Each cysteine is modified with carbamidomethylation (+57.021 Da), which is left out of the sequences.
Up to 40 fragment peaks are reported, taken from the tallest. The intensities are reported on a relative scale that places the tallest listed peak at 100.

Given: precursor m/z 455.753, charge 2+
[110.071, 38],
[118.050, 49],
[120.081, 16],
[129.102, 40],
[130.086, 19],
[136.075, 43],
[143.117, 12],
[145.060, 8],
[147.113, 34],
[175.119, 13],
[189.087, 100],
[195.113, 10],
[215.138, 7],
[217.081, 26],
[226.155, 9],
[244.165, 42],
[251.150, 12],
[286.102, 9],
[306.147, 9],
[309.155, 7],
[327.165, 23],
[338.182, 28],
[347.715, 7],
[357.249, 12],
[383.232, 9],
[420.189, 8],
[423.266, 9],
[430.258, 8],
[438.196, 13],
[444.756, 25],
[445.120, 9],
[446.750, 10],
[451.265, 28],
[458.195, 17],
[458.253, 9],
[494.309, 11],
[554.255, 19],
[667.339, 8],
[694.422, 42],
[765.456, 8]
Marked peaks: y1 +K 147.113; y2 +P 244.165; y3 +L 357.249; y6 +LHS 694.422; y6++ 347.715; b2 +DT 217.081; b5 +LHS 554.255; b6 +L 667.339; y1-H2O 129.102; y1-NH3 130.086; y2-H2O 226.155; a2 189.087; parent-H2O++ 446.750; internal TL 215.138; internal LH 251.150; internal LHS 338.182; internal LHSL 451.265; immonium H 110.071
Peptide: DTLHSLPK 0.90
Mods: none
Calculated monoisotopic mass: 909.4920 Da
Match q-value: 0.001
Protein: Rho guanine nucleotide exchange factor 1 (ARHGEF1, Q92888)
Neutral mass: 909.491 Da
Cleavage: one end was not made by the enzyme
Stretches of unproven order: D1-T2, L3-S5

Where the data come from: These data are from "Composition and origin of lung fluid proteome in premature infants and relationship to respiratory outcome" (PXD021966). The sample derives from Homo sapiens. Conditions of this sample: material: blood plasma; clinical group: intubated premature infant with lung injury. Digestion was done with trypsin. These are HCD spectra acquired on Q Exactive.